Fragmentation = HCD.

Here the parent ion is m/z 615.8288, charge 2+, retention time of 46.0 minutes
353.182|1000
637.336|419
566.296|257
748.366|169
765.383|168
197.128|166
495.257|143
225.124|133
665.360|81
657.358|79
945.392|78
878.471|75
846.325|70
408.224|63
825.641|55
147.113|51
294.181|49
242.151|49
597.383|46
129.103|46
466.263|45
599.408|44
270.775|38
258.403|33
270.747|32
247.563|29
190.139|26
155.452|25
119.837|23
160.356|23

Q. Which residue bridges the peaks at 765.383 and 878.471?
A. The residue mass of leucine or isoleucine (L/I) is 113.084, which matches the gap of 113.088.

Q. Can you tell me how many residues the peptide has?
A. Number of residues: 11.

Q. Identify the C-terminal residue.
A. Lysine (K)

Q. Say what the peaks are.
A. 147.113 is y1 +K, 294.181 is y2 +F, 408.224 is y3 +N, 495.257 is y4 +S, 566.296 is y5 +A, 637.336 is y6 +A, 765.383 is y7 +Q, 878.471 is y8 +L, 225.124 is b2 +[Gln->pyro-Glu]-QL, 353.182 is b3 +Q, 466.263 is b4 +L, 665.360 is b6 +QA, 129.103 is y1-H2O, 748.366 is y7-NH3, 197.128 is a2, 242.151 is internal LQ

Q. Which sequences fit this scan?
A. [Gln->pyro-Glu]-QLQLQAASNFK
Certainty: firm

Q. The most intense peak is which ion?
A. Ion b3 is the peak at m/z 353.182: the first 3 residues (QLQ), charge 1+.

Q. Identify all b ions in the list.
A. b2, b3, b4 and b6.

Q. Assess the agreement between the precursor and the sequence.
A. The m/z should be 615.8275 in theory, so the error is +2.1 ppm.

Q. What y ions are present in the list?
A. y1, y2, y3, y4, y5, y6, y7 and y8.